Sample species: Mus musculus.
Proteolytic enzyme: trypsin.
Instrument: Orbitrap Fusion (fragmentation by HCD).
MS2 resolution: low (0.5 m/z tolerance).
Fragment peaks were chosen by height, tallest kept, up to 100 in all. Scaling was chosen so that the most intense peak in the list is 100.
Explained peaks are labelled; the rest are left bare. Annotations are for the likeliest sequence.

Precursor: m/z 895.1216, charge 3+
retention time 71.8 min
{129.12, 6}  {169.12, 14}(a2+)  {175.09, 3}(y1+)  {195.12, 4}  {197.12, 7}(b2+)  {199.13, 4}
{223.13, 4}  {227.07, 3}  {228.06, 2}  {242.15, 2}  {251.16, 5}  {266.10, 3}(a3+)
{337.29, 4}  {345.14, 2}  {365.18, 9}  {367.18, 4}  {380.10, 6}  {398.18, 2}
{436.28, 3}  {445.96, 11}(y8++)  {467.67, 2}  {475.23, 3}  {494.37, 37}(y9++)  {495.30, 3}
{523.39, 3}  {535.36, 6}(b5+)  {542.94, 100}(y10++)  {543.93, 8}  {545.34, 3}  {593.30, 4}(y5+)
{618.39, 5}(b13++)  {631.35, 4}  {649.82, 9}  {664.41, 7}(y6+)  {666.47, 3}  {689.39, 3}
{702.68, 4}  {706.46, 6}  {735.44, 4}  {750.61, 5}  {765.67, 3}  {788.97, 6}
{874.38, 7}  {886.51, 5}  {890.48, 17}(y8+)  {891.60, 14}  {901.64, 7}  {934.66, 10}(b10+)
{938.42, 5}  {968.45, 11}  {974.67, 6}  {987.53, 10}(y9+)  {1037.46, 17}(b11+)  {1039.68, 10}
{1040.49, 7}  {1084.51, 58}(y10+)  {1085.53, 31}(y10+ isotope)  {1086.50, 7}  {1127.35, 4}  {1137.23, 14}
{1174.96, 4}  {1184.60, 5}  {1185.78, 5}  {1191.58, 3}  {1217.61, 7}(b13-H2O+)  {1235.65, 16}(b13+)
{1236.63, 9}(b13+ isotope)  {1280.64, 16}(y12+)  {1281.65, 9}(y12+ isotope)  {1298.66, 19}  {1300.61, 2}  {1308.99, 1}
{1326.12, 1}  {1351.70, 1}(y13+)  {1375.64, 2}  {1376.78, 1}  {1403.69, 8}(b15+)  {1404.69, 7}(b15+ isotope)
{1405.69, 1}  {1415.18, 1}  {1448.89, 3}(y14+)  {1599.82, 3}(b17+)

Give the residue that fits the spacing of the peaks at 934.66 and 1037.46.
Observed difference: 102.80. Matching residue: cysteine (C). Residue mass: 103.01.

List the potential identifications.
#1 VPPLQSSGPACPTPAPVPPPEAPSSFR [very strong]